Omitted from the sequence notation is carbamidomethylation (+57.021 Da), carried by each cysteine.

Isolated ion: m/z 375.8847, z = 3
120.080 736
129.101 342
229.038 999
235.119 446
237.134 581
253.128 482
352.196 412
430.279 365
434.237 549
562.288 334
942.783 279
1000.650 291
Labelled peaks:
253.128  y2 +HP
352.196  y3 +V
434.237  b4
235.119  y2-H2O
562.288  y5-NH3
237.134  internal VH
120.080  imm F
Suggested sequence: KFGTINIVHP
Assignment confidence: 90%
Elemental formula: C53H84N14O13
Monoisotopic mass: 1124.6342 Da
Explained intensity: 61%
Bonds covered: 3 of 9
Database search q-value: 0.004
Protein match: Phosphoserine aminotransferase (PSAT1, Q9Y617)
Location: 117-126
Taxon: Homo sapiens

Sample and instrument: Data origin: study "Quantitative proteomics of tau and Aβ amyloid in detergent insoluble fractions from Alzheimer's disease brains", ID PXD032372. Organism of origin: Homo sapiens. Sample details: material: frontal cortex; clinical group: Alzheimer's disease. The protease here was Lys-N. MS2 spectra: HCD, acquired on Orbitrap Eclipse.